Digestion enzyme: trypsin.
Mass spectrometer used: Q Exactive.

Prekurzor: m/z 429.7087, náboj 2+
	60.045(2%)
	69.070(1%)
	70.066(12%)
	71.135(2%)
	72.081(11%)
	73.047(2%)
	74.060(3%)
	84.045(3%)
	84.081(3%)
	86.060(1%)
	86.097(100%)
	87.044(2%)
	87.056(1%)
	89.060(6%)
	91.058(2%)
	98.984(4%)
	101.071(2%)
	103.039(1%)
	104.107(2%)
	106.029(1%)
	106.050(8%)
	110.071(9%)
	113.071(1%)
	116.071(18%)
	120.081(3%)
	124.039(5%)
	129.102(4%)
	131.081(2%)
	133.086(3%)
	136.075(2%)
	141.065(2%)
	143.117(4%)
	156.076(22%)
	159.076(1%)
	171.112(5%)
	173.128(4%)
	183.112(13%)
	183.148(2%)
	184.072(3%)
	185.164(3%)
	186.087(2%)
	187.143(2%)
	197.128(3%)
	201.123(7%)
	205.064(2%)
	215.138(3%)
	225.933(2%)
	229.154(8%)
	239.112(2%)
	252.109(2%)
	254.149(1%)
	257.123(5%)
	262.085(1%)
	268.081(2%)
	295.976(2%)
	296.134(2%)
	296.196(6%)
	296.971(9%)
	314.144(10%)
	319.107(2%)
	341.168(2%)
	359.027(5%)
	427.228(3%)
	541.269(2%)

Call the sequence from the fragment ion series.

For precursor m/z 429.7087 and charge 2+: neutral mass 857.403 Da.

y-ion series, C-terminus onward, starting at 19.018 (water plus a proton):
y1 156.076: +137.058 = H
y2 257.123: +101.047 = T
y3 314.144: +57.021 = G
y4 427.228: +113.084 = L/I
y5 541.269: +114.041 = N
Between the last y ion and the whole peptide (MH+): 317.14 = a stretch that the mass alone does not identify

Partial sequence: <gap 317.14>NLGTH. L is written for L/I.

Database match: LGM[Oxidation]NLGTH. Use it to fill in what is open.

317.14 Da is LGM[Oxidation], whose residues add up to 317.141.
Calculated mass 857.407 Da; observed 857.403 Da.

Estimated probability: 0.99
Interpreted peaks:
- 156.076: y1
- 257.123: y2
- 314.144: y3
- 427.228: y4
- 541.269: y5
- 171.112: b2
- 239.112: y2-H2O
- 296.134: y3-H2O
- 254.149: b3-CH4SO
- 143.117: a2
- 131.081: GT-CO internal
- 141.065: GT-H2O internal
- 159.076: GT internal
- 205.064: GM[Oxidation] internal
- 262.085: M[Oxidation]N internal
- 319.107: GM[Oxidation]N internal
- 74.060: imm(T)
- 86.097: imm(L/I)
- 87.056: imm(N)
- 110.071: imm(H)